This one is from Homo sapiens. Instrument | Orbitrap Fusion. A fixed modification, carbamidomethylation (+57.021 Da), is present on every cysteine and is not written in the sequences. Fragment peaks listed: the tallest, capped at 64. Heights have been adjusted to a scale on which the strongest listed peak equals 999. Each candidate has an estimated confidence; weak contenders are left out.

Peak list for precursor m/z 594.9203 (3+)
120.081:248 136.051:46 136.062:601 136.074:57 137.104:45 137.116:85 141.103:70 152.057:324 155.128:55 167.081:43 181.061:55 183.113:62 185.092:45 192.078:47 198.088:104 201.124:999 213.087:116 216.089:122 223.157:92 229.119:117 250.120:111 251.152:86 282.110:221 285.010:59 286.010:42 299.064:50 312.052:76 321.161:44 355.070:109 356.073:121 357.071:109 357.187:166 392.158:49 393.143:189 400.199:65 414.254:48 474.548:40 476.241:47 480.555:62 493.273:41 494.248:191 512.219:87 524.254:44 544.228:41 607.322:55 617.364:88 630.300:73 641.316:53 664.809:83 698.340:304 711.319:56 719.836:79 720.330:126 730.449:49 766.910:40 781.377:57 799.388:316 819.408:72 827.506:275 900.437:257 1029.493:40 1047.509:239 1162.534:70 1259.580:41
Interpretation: DLQS[Phospho]PDFTTGFHSDK[Label:13C(6)15N(2)], 99%
Mods: phosphorylation on S4 and a heavy SILAC label on K15 | Formula: C68[13C]6H108N17[15N]2O30P | Calculated monoisotopic mass: 1781.7389 Da | Precursor mass error: +0.1 ppm | Matched intensity: 48% | From protein: Inhibitor of Bruton tyrosine kinase (IBTK, Q9P2D0) | Position in protein: 1042-1056 | Species: Homo sapiens | Neutral mass: 1781.739 Da
What each peak is:
| m/z | ion |
|---|---|
| 155.128 | y1 |
| 494.248 | y4 |
| 641.316 | y5 |
| 321.161 | y5^2 |
| 698.340 | y6 |
| 799.388 | y7 |
| 400.199 | y7^2 |
| 900.437 | y8 |
| 1047.509 | y9 |
| 524.254 | y9^2 |
| 1162.534 | y10 |
| 1259.580 | y11 |
| 630.300 | y11^2 |
| 229.119 | b2 |
| 357.187 | b3 |
| 137.116 | y1-H2O |
| 476.241 | y4-H2O |
| 781.377 | y7-H2O |
| 1029.493 | y9-H2O |
| 664.809 | b12-H3PO4^2 |
| 201.124 | a2 |
| 185.092 | int PD-CO |
| 213.087 | int PD |
| 120.081 | imm(F) |